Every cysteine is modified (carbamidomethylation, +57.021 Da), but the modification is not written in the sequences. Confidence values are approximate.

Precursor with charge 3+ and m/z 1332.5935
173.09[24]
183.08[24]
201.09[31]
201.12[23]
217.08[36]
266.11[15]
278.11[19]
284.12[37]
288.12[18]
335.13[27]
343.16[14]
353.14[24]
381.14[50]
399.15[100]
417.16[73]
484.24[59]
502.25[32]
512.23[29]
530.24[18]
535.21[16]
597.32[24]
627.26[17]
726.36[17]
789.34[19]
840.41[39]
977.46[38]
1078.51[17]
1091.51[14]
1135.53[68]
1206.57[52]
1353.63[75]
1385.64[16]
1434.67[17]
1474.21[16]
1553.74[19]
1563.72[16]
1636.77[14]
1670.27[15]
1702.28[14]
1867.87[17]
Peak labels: 173.09 = a2+, 183.08 = b2-H2O+, 201.09 = b2+, 201.12 = internal SI, 217.08 = internal TD, 278.11 = internal NY, 284.12 = b3-H2O+, 288.12 = internal ATD, 343.16 = internal DIN, 399.15 = b4-H2O+, 417.16 = b4+, 484.24 = y4+, 502.25 = a5+, 512.23 = b5-H2O+, 530.24 = b5+, 597.32 = y5+, 627.26 = b6-NH3+, 726.36 = y6+, 789.34 = b7-H2O+, 840.41 = y7+, 977.46 = y8+, 1078.51 = y9+, 1135.53 = y10+, 1206.57 = y11+, 1353.63 = y12+, 1553.74 = y14+
Suggested sequence: EATDINYDAAVNYM(ox)LDHIETM(ox)SIFAGTHNELSSYK, 90%
Mass error: -7.3 ppm
Explained intensity: 77%
Cleavages seen: 13 of 34
From protein: Proline dehydrogenase (Fjoh_2814, A5FG39)
Protein positions: 268-302
Organism: Flavobacterium johnsoniae
Measured neutral mass: 3994.759 Da

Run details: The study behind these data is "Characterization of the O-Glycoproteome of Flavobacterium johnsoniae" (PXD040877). Organism(s): Flavobacterium johnsoniae UW101. Conditions of this sample: strain: UW101; material: soluble fraction; extract: SDS-PAGE gel bands, trypsin digest. Proteins were subjected to digestion with trypsin. The measurements were made on Orbitrap Fusion Lumos.